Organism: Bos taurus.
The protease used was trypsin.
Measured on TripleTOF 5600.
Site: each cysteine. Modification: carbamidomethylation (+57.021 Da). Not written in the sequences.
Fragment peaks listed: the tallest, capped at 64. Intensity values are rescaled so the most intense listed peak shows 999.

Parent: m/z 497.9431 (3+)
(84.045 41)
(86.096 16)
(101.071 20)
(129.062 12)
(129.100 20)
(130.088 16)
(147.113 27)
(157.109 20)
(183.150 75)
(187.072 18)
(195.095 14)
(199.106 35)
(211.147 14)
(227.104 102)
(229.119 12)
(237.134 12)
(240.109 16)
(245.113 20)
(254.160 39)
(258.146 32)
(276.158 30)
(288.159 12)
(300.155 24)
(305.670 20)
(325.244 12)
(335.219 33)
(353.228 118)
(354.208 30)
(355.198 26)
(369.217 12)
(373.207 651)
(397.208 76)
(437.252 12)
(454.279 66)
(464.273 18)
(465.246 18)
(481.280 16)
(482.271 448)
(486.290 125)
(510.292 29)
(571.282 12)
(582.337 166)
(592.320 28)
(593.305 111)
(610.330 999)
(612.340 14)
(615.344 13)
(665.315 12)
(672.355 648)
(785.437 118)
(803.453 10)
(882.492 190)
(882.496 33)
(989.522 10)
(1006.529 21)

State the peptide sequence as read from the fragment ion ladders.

The neutral mass calculated from the precursor m/z 497.9431 and charge 3+ is 1490.807 Da.

The y ions, taken from the C-terminus, build up from water plus a proton (19.018):
y1 147.113: +128.095 = K
y2 276.158: +129.045 = E
y3 373.207: +97.049 = P
y4 486.290: +113.083 = L/I
y ion 672.355: +186.065 = a gap (could be W, or A + D, or E + G, in either order)
y ion 785.437: +113.082 = L/I
y ion 882.492: +97.055 = P
Intact peptide (MH+) less the final y ion: 609.32 = residues left unassigned

b-ion series, N-terminus onward, starting at 1.007 (a proton):
b2 254.160: +253.153 = a gap (could be P + R, in either order)
b3 353.228: +99.068 = V
b4 482.271: +129.043 = E
b5 610.330: +128.059 = Q
b ion 1006.529: +396.199 = residues left unassigned

Putting the steps together: <gap 253.153>VEQPL<gap 186.065>LPEK. This is not a full sequence. L = Leu or Ile.

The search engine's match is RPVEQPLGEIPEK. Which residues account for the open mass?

253.153: RP, 253.154 by calculation
186.065: GE, 186.064 by calculation
Its calculated mass is 1490.809 Da, and the precursor gives 1490.807.

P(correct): 99%
Fragment assignments:
y1: 147.113
y2: 276.158
y3: 373.207
y4: 486.290
y6: 672.355
y7: 785.437
y8: 882.492
b2: 254.160
b3: 353.228
b4: 482.271
b5: 610.330
b5^2+: 305.670
b9: 1006.529
y1-NH3: 130.088
y2-H2O: 258.146
y3-H2O: 355.198
b2-NH3: 237.134
b3-H2O: 335.219
b4-NH3: 465.246
b5-H2O: 592.320
b5-NH3: 593.305
a4: 454.279
a5: 582.337
int GE: 187.072
int PE-CO: 199.106
int PE: 227.104
int VE: 229.119
int LGE: 300.155
int PLGE: 397.208
int PLGEI: 510.292
imm. E-H2O: 84.045
imm. L/I: 86.096
imm. Q: 101.071